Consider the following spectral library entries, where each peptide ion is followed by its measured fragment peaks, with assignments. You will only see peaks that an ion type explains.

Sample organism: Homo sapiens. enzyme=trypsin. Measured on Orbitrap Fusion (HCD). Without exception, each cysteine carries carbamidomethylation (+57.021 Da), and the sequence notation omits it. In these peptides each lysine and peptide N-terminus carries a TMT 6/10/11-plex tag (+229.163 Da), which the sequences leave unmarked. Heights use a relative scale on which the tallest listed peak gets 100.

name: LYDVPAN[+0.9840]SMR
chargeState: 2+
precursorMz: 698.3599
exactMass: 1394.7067
masses: [136.08,158.09,169.10,175.12,191.08,219.08,230.17,284.12,289.13,306.16,315.26,343.25,371.15,375.18,376.17,393.19,490.21,491.19,506.32,508.22,621.34,659.28,676.30,692.42,720.41,775.38,817.47,888.51,890.40,1003.53,1053.46]
heights: [4.25,11.68,3.90,44.51,7.07,4.71,79.35,6.19,7.34,4.35,17.76,22.31,3.40,3.72,4.65,100.00,3.36,6.51,11.14,23.35,89.26,6.41,12.31,4.42,27.05,33.13,4.39,4.57,4.83,9.36,8.23]
ann: ["Imm-Y","y_1-NH3","internal-PA","y_1","internal-SM-CO","internal-SM","tag ion","internal-PAN[+0.9840]","y_2-NH3","y_2","a_1","b_1","internal-PAN[+0.9840]S","y_3-H2O","y_3-NH3","y_3","y_4-H2O","y_4-NH3","b_2","y_4","b_3","y_6-NH3","y_6","a_4","b_4","y_7","b_5","b_6","y_8","b_7","y_9"]
Certainty: 99%

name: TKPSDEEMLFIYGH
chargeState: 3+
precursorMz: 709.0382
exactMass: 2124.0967
masses: [120.08,136.08,156.08,195.09,213.10,230.17,233.16,261.16,331.21,344.74,376.16,489.24,494.30,558.82,614.34,623.34,679.86,688.86,736.40,745.40,818.93,987.59,1116.63,1217.68,1245.68,1376.71,1489.80]
heights: [35.64,24.26,100.00,13.57,57.28,17.98,5.73,3.75,2.22,4.43,15.80,2.84,28.10,12.29,1.95,83.79,2.62,97.66,1.70,61.96,12.84,3.20,1.78,1.75,7.28,7.39,4.19]
ann: ["Imm-F","Imm-Y","y_1","y_2-H2O","y_2","tag ion","internal-LF-CO","internal-LF","b_1","b_2 2+","y_3","y_4","b_5 2+","b_6 2+","b_7-H2O 2+","b_7 2+","b_8-H2O 2+","b_8 2+","b_9-H2O 2+","b_9 2+","b_10 2+","b_5","b_6","a_7","b_7","b_8","b_9"]
Certainty: 99%

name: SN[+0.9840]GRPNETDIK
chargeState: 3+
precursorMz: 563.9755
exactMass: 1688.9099
masses: [230.17,323.18,376.27,432.23,489.36,601.28,604.38,628.32,629.85,705.43,1045.56,1201.56]
heights: [100.00,12.96,42.50,40.14,46.43,50.09,14.38,31.31,30.05,15.18,14.42,11.26]
ann: ["tag ion","b_4 2+","y_1","b_2","y_2","b_9 2+","y_3","b_4-NH3","y_9 2+","y_4","y_7","b_9"]
Certainty: 99%

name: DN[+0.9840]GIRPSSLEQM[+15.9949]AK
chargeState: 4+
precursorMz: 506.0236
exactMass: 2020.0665
masses: [230.17,265.68,297.68,345.20,376.28,393.72,447.31,460.22,485.76,490.02,490.28,520.27,529.28,585.82,594.35,630.33,650.34,714.37,769.40]
heights: [77.27,9.21,5.46,18.41,100.00,11.55,98.63,44.62,9.26,8.91,6.14,18.18,57.35,33.86,13.13,8.48,58.51,14.05,5.90]
ann: ["tag ion","y_3-CH4SO 2+","y_3 2+","b_1","y_1","b_5 2+","y_2","b_2","b_7 2+","p-CH4SO 4+","p-CH4SO 4+ isotope","b_8-H2O 2+","b_8 2+","b_9 2+","y_3","b_4","b_10 2+","b_11 2+","b_5-NH3"]
Certainty: 99%